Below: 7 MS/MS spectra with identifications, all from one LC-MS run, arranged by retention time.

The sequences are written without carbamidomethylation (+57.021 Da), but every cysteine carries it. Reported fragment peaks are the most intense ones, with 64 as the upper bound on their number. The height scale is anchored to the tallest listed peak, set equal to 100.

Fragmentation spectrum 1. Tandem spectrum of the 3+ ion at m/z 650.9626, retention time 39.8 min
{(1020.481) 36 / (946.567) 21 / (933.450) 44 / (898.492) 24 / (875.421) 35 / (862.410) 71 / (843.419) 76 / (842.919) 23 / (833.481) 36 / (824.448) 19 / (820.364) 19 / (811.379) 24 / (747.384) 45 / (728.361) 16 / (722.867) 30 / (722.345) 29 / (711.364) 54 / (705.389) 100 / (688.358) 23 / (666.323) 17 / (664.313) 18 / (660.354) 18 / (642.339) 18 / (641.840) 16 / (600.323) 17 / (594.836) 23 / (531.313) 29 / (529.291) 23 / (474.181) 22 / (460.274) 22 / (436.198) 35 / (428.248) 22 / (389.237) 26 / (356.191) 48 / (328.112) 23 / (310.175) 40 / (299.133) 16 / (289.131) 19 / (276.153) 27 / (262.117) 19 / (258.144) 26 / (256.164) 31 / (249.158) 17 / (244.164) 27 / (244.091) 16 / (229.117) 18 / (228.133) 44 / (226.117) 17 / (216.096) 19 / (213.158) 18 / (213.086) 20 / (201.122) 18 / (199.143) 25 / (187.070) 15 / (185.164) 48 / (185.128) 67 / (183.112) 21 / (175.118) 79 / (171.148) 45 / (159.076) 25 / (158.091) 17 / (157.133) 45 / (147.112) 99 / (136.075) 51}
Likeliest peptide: LAASTEDDQSADSEAAIEK
Estimated confidence: near certain
Calculated monoisotopic mass: 1949.8702 Da
Matched peaks:
147.112 → y1
157.133 → a2
185.128 → b2
256.164 → b3
258.144 → y2-H2O
276.153 → y2
389.237 → y3
460.274 → y4
531.313 → y5
642.339 → y6-H2O
660.354 → y6
747.384 → y7
862.410 → y8
933.450 → y9
1020.481 → y10

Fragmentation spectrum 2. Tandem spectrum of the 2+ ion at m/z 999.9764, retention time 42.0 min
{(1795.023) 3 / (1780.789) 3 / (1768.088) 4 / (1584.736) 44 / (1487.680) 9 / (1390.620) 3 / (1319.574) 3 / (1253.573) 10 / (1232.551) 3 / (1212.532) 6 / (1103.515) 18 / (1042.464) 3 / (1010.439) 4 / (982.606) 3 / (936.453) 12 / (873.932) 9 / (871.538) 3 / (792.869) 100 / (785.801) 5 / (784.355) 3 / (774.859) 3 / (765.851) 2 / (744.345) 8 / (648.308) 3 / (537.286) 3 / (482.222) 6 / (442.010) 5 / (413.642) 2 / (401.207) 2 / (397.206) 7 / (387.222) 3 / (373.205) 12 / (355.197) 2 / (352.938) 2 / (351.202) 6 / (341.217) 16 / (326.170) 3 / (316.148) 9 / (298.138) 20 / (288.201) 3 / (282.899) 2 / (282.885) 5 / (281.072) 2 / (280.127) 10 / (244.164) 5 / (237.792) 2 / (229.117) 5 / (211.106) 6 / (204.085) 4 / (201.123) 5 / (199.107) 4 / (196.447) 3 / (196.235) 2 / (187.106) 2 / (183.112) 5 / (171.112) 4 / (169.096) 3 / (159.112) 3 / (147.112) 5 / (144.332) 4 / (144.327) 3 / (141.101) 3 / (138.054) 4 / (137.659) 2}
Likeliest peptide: EVSVPPASEPSSQETTPEK
Estimated confidence: near certain
Calculated monoisotopic mass: 1997.9429 Da
Matched peaks:
141.101 → internal-PA-CO
147.112 → y1
159.112 → internal-VS-CO
169.096 → internal-PA
171.112 → internal-TP-CO
187.106 → internal-VS
199.107 → internal-TP
201.123 → a2
211.106 → b2-H2O
229.117 → b2
298.138 → b3-H2O
316.148 → b3
355.197 → y3-H2O
373.205 → y3
397.206 → b4-H2O
482.222 → internal-PPASE
744.345 → y14++
784.355 → y15-NH3++
792.869 → y15++
1103.515 → y10
1232.551 → y11
1390.620 → y13
1487.680 → y14
1584.736 → y15

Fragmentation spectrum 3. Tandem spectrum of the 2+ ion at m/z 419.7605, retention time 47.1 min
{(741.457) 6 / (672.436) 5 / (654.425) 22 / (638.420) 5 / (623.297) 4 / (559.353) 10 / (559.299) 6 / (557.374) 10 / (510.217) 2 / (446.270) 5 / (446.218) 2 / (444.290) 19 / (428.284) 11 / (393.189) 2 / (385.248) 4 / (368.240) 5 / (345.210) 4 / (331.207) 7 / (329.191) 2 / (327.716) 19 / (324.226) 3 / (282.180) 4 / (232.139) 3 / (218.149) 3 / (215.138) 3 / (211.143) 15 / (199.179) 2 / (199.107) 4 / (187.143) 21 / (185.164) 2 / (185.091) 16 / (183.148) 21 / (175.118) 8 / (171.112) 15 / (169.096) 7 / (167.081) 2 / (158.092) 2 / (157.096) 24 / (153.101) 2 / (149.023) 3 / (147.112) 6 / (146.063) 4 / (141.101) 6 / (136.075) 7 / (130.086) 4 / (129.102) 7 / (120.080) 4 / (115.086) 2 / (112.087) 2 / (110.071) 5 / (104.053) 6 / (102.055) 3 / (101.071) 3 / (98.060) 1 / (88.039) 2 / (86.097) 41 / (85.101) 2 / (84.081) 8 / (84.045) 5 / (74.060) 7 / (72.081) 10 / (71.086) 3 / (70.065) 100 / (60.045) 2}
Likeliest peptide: PSPLLVGR
Estimated confidence: very likely
Calculated monoisotopic mass: 837.5072 Da
Matched peaks:
60.045 → imm. S
70.065 → imm. P
72.081 → imm. V
86.097 → imm. L/I
112.087 → imm. R-NH3
157.096 → a2
158.092 → y1-NH3
167.081 → b2-H2O
175.118 → y1
183.148 → internal-PL-CO
185.091 → b2
211.143 → internal-PL
232.139 → y2
324.226 → internal-PLL
327.716 → y6++
331.207 → y3
444.290 → y4
557.374 → y5
654.425 → y6
741.457 → y7

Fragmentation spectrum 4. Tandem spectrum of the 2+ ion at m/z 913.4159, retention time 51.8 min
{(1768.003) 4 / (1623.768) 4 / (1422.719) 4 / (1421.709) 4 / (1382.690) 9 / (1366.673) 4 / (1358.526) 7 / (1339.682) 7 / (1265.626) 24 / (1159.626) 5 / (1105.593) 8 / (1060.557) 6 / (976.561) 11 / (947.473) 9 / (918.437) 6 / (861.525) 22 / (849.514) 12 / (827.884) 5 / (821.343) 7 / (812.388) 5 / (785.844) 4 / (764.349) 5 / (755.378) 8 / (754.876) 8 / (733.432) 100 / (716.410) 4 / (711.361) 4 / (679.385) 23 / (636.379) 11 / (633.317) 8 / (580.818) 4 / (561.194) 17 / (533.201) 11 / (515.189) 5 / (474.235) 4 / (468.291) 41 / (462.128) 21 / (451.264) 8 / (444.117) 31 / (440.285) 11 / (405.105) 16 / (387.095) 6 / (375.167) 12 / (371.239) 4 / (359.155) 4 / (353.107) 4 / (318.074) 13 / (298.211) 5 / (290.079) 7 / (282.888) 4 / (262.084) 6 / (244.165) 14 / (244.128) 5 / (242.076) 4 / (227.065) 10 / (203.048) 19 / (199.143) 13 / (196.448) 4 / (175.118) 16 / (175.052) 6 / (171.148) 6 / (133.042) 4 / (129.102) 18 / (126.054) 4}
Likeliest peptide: [Acetyl]-CDSGVCEDKPPAPPVR
Estimated confidence: near certain
Calculated monoisotopic mass: 1824.8135 Da
Matched peaks:
133.042 → imm. C(cam)
175.052 → a1
175.118 → y1
203.048 → b1
244.128 → internal-DK
290.079 → a2
318.074 → b2
359.155 → internal-DSGV
371.239 → y3
387.095 → b3-H2O
405.105 → b3
444.117 → b4-H2O
451.264 → y4-NH3
462.128 → b4
468.291 → y4
533.201 → a5
561.194 → b5
633.317 → y11++
636.379 → y6
711.361 → y13++
716.410 → y7-NH3
733.432 → y7
754.876 → y14++
755.378 → y14++ 13C
812.388 → y15++
861.525 → y8
976.561 → y9
1105.593 → y10
1265.626 → y11
1358.526 → b12
1421.709 → y13
1422.719 → y13 13C
1623.768 → y15

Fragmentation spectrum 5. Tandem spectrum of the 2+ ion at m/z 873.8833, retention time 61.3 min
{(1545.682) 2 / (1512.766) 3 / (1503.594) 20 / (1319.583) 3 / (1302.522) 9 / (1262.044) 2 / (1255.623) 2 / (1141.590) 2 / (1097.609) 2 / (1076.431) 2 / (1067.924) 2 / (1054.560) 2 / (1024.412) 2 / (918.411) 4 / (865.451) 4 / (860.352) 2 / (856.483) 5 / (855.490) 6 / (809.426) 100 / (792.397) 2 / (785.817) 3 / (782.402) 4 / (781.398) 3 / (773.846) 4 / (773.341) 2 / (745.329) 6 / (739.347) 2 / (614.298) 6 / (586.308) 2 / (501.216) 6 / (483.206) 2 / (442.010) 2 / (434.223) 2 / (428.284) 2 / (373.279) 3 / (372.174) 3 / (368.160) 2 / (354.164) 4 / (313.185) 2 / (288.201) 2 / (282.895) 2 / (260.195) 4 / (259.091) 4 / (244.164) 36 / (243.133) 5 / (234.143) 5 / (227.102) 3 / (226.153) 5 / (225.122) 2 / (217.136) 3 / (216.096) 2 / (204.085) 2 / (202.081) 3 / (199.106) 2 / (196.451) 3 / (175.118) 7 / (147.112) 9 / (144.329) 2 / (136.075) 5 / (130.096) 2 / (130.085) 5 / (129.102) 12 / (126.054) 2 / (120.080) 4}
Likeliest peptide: SNPETDDYRYFDPK
Estimated confidence: very likely
Calculated monoisotopic mass: 1745.7533 Da
Matched peaks:
120.080 → imm. F
129.102 → y1-H2O
130.085 → y1-NH3
136.075 → imm. Y
147.112 → y1
202.081 → b2
226.153 → y2-H2O
244.164 → y2
773.341 → y12++
1319.583 → y10
1503.594 → b12
1545.682 → y12

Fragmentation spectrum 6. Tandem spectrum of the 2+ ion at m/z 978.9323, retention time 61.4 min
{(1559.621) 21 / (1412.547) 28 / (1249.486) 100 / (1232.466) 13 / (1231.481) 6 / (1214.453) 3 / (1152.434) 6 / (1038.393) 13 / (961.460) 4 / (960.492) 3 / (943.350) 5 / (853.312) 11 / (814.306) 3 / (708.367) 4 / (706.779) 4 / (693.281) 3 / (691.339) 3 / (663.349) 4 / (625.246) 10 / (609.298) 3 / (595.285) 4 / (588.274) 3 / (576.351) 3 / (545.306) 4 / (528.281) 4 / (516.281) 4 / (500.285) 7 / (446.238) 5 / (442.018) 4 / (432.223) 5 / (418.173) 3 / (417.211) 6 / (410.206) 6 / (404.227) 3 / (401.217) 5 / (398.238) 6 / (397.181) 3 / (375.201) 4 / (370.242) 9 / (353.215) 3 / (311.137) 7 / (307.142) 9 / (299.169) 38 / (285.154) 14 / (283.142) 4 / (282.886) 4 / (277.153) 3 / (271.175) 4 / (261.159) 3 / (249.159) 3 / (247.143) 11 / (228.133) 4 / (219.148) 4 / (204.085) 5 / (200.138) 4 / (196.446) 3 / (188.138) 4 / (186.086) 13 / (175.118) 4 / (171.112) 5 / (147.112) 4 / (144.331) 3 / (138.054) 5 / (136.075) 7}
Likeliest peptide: IGQVFYPNGQCQEECK
Estimated confidence: near certain
Calculated monoisotopic mass: 1955.8506 Da
Matched peaks:
136.075 → imm. Y
147.112 → y1
171.112 → b2
186.086 → internal-GQ
200.138 → internal-QV-CO
219.148 → internal-VF-CO
228.133 → internal-QV
247.143 → internal-VF
271.175 → a3
283.142 → internal-FY-CO
285.154 → internal-GQV
299.169 → b3
307.142 → y2
311.137 → internal-FY
370.242 → a4
375.201 → internal-QVF
397.181 → internal-PNGQ
398.238 → b4
410.206 → internal-VFY
418.173 → y3-H2O
432.223 → internal-GQVF
528.281 → b5-NH3
545.306 → b5
625.246 → y10++
691.339 → b6-NH3
693.281 → y5
706.779 → y11++
708.367 → b6
853.312 → y6
1038.393 → y8
1152.434 → y9
1231.481 → y10-H2O
1232.466 → y10-NH3
1249.486 → y10
1412.547 → y11
1559.621 → y12

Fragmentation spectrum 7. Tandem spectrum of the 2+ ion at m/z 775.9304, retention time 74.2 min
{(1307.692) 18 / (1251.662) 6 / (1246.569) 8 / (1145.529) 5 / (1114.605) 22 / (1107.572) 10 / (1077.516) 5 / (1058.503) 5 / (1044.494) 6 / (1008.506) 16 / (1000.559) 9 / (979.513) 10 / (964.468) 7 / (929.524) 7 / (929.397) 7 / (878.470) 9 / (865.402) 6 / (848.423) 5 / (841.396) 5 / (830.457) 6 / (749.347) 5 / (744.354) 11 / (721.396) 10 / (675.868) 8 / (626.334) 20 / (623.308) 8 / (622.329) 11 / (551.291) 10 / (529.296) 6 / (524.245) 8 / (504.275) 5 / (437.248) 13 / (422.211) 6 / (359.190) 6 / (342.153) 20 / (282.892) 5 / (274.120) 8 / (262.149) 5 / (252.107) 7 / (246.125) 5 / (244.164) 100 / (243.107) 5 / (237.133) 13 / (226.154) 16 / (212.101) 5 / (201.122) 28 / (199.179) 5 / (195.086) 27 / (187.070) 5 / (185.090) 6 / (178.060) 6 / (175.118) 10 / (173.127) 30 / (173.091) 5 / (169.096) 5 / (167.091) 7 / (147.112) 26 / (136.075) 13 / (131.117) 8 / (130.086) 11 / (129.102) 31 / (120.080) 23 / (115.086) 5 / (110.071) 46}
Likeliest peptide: TVVHNAVTSLGLDPK
Estimated confidence: near certain
Calculated monoisotopic mass: 1549.8464 Da
Matched peaks:
110.071 → imm. H
129.102 → y1-H2O
130.086 → y1-NH3
147.112 → y1
173.127 → a2
201.122 → b2
226.154 → y2-H2O
237.133 → internal-VH
244.164 → y2
252.107 → internal-HN
359.190 → y3
422.211 → internal-VHNA
437.248 → b4
529.296 → y5
551.291 → b5
622.329 → b6
626.334 → y12++
675.868 → y13++
721.396 → b7
830.457 → y8
929.524 → y9
1000.559 → y10
1114.605 → y11
1251.662 → y12
1307.692 → b13

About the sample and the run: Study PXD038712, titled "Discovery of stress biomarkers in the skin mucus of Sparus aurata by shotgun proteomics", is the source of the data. Origin (species): Sparus aurata. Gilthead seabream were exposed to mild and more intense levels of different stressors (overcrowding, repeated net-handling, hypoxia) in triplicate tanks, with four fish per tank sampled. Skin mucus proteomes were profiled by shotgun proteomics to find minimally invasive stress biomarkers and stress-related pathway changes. Sample details: material: skin mucus; treatment: hypoxia. Protein cleavage by trypsin. The experiment used Q Exactive as its mass spectrometer.